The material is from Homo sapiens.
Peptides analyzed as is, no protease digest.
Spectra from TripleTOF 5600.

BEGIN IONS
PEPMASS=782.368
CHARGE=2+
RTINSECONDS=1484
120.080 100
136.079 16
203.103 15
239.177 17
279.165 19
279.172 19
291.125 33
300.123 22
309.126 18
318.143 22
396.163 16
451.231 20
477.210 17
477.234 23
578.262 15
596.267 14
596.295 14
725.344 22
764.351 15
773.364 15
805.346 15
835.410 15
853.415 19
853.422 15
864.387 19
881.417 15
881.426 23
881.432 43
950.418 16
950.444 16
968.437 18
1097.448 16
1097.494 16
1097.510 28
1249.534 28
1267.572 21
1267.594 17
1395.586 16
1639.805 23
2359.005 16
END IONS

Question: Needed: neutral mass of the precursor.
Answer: First m/z − 1.00728, then × 2: 1562.721 Da.

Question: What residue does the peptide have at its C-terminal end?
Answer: Leucine or isoleucine, L/I.

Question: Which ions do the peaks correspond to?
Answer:
120.080 imm(F)
291.125 b3-H2O
725.344 y14^2+
1267.572 b13-H2O
853.415 a9
864.387 b9-NH3
279.172 y2
309.126 b3
968.437 b10
396.163 b4
1097.494 b11
950.444 b10-H2O
881.417 b9
578.262 b6-H2O
773.364 precursor-H2O^2+
596.267 b6
596.295 y5

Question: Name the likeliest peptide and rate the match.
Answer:
#1 NGHSVTEGVSETSFL: 0.99

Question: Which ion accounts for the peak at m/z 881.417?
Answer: Ion b9 is the peak at m/z 881.417: the first 9 residues (NGHSVTEGV), charge 1+.

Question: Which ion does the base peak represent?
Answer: The peak at m/z 120.080 comes from imm(F), that is, the immonium ion of phenylalanine.

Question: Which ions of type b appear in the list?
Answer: b3, b4, b6, b9, b10 and b11.